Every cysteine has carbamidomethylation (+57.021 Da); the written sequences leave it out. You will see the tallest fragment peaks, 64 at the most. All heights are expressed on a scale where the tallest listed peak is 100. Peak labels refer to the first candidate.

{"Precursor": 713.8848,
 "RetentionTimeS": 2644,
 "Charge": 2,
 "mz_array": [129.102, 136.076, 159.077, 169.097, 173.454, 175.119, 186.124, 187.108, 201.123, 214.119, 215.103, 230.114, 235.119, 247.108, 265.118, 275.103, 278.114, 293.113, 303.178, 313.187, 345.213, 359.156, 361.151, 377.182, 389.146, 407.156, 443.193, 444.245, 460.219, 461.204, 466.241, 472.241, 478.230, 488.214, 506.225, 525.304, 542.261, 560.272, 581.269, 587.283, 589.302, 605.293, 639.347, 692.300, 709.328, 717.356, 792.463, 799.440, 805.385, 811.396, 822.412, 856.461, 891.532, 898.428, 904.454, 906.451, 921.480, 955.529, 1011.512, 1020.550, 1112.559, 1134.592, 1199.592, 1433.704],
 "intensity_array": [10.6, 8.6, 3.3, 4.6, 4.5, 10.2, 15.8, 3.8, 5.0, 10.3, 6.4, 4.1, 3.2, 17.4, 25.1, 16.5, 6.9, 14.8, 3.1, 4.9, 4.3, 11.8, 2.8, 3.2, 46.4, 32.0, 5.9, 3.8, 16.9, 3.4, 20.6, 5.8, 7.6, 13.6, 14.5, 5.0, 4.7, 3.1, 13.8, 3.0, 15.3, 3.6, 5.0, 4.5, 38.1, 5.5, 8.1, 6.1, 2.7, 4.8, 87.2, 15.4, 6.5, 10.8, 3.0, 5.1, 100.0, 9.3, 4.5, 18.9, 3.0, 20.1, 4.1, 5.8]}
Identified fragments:
ion	m/z
y3	345.213
y5	589.302
y7	799.440
y8	856.461
y9	955.529
b2	159.077
b3	230.114
b4	359.156
b5	472.241
y1-H2O	129.102
y5-CH4SO	525.304
y8-CH4SO	792.463
y9-CH4SO	891.532
a5	444.245
Candidate sequences: {"TGAEIVGPIPM(ox)PTK": "90%"}
Modified residues: oxidation on M11 | Formula: C63H107N15O20S | Calculated mass: 1425.7538 Da | Mass error: +0.9 ppm | Bonds covered: 8 of 13 | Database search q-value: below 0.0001 | Source protein: Small ribosomal subunit protein uS10 (rpsJ, A0AA86E0H4) | Position in protein: 30-43 | Taxon: Sulfurospirillum multivorans | Precursor neutral mass: 1425.755 Da | Stretches of unproven order: T1-G2, P8-I9, P10-M11, P12-K14
Apparently also in the isolation window: EYNVVIQDYQR [z=2] - y1 175.119, b2 293.113, y2 303.178, b3 407.156, y3 466.241, b4 506.225, y4 581.269, b5 605.293, y5 709.328, y6 822.412, y7 921.480, y8 1020.550, y9 1134.592

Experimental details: Organisms in this study: Sulfurospirillum multivorans and Sulfurospirillum cavolei NBRC 109482. Recorded for this sample: material: cells; extract: crude extract, short SDS gel cleanup. Protease: trypsin. The mass spectrometer used was Orbitrap Fusion, with HCD as the fragmentation method.